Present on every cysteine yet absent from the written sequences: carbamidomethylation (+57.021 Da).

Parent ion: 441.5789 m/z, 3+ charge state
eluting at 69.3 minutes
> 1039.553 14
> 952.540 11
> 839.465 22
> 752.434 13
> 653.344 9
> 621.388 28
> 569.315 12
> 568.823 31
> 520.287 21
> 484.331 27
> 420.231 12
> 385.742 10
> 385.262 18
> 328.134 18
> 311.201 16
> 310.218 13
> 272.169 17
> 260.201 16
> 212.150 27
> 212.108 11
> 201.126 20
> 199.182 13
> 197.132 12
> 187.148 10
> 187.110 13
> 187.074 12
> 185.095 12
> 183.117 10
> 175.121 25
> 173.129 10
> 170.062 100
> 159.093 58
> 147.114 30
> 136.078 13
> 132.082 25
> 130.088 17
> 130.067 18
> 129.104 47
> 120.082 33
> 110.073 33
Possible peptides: {"WPSLSMHVLPR": "99%"}
PTMs: none; Molecular formula: C61H95N17O14S; Precursor error: +13.9 ppm; Matched intensity: 47%; Bond coverage: 10 of 10; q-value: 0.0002; Specificity: one end was not made by the enzyme
Fragment ions:
> 1039.553 14 [y9]
> 952.540 11 [y8]
> 839.465 22 [y7]
> 752.434 13 [y6]
> 653.344 9 [?]
> 621.388 28 [y5]
> 569.315 12 [?]
> 568.823 31 [y10^2]
> 520.287 21 [y9^2]
> 484.331 27 [y4]
> 420.231 12 [y7^2]
> 385.742 10 [?]
> 385.262 18 [y3]
> 328.134 18 [?]
> 311.201 16 [y5^2]
> 310.218 13 [internal VLP]
> 272.169 17 [y2]
> 260.201 16 [?]
> 212.150 27 [?]
> 212.108 11 [?]
> 201.126 20 [internal SL]
> 199.182 13 [?]
> 197.132 12 [?]
> 187.148 10 [?]
> 187.110 13 [?]
> 187.074 12 [?]
> 185.095 12 [internal PS]
> 183.117 10 [?]
> 175.121 25 [y1]
> 173.129 10 [internal SL-CO]
> 170.062 100 [?]
> 159.093 58 [Imm-W]
> 147.114 30 [?]
> 136.078 13 [?]
> 132.082 25 [?]
> 130.088 17 [?]
> 130.067 18 [?]
> 129.104 47 [?]
> 120.082 33 [?]
> 110.073 33 [Imm-H]

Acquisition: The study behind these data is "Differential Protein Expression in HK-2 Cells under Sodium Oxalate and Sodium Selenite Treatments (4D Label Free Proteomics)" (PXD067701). Organism(s): Homo sapiens. The sample: strain: HK-2; material: cells. The peptides result from digestion with trypsin. Peptides were fragmented with HCD and the spectra were recorded on Q Exactive.